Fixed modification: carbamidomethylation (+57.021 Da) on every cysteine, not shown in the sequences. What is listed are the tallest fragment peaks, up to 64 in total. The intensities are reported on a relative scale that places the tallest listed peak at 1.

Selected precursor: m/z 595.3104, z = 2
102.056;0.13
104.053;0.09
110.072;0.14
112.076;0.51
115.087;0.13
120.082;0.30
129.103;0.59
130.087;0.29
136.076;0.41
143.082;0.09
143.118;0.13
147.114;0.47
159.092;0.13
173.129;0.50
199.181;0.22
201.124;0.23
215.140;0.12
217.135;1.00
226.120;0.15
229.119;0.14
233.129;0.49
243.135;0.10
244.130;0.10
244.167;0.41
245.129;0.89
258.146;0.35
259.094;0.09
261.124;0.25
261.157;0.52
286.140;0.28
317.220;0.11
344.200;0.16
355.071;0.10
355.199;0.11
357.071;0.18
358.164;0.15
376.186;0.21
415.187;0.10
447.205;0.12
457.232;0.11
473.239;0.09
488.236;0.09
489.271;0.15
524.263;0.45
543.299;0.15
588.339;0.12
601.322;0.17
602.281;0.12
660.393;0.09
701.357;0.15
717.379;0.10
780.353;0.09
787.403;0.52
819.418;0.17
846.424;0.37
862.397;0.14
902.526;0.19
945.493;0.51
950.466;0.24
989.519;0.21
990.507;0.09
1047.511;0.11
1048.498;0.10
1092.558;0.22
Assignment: PFVEEVIDNK
Conf.: 99%
Alternatives: none
Formula: C54H84N12O18
Calculated monoisotopic mass: 1188.6027 Da
Mass error: +3.0 ppm
Cleavages seen: 9 of 9
Source protein: Glomulin (GLMN, Q92990)
Protein positions: 186-195
Neutral mass: 1188.606 Da
Identified fragments:
Imm-E: 102.056
Imm-F: 120.082
y1-H2O: 129.103
y1-NH3: 130.087
y1: 147.114
a2: 217.135
y2-NH3: 244.130
b2: 245.129
y2: 261.157
b3: 344.200
int(VEE): 358.164
y3: 376.186
int(VEEV): 457.232
b4: 473.239
y4: 489.271
y5: 588.339
b5: 602.281
b6: 701.357
y6: 717.379
y7: 846.424
y8: 945.493
y9: 1092.558

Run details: Species sampled: Homo sapiens. Conditions of this sample: material: colorectal tissue, microdissected cells (FFPE); clinical group: adenoma. The proteins had been digested by trypsin. Note that fragmentation was by HCD.